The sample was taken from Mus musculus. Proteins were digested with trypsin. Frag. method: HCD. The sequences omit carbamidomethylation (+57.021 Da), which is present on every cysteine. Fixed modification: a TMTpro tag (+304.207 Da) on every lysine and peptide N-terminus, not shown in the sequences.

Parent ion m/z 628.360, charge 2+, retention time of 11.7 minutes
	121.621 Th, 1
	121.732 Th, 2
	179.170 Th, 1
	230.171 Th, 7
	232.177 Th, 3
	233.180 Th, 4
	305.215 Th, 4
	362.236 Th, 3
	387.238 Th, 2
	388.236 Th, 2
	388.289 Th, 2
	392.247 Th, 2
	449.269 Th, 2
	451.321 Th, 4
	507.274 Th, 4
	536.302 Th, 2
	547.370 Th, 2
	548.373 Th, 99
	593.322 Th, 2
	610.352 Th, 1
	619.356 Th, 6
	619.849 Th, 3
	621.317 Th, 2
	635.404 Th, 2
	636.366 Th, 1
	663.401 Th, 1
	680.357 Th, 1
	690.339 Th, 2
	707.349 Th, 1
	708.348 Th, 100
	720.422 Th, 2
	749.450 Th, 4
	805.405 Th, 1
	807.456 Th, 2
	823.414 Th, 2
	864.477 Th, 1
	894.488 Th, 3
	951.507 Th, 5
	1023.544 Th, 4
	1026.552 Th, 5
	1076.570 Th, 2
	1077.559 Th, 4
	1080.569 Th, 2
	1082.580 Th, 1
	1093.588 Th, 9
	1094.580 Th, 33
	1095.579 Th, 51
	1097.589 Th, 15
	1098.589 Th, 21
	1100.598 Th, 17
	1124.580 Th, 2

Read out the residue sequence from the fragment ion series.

Charge 2+ and m/z 628.360 put the neutral mass of the precursor at 1254.705 Da.

From a start of water plus a proton (19.018), the y ions read from the C-terminal end:
y1 451.321: +432.303 = K(+304.21)
y2 548.373: +97.052 = P
y3 663.401: +115.028 = D
y4 720.422: +57.021 = G
y5 807.456: +87.034 = S
y6 894.488: +87.032 = S
Difference between MH+ and the last y ion: 361.22 = G with the terminal +304.21

The b-ion series, read from the N-terminus, with a start of 1.007 (one proton):
b1 362.236: +361.229 = G with the terminal +304.21
b2 449.269: +87.033 = S
b3 536.302: +87.033 = S
b4 593.322: +57.020 = G
b5 708.348: +115.026 = D
b6 805.405: +97.057 = P
Taking water and the last b ion from MH+ leaves 432.30 = K(+304.21)

For the matched peptide, GSSGDPK, the calculated mass is 1254.707 Da.

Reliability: 0.99
Explained peaks:
ion	m/z
tag ion	305.22
b1	362.24
b2	449.27
y1	451.32
b3	536.30
y2	548.37
b4	593.32
precursor-H2O^2+	619.36
precursor-NH3^2+	619.85
y3	663.40
a5	680.36
b5-H2O	690.34
b5	708.35
y4	720.42
b6	805.41
y5	807.46
y6	894.49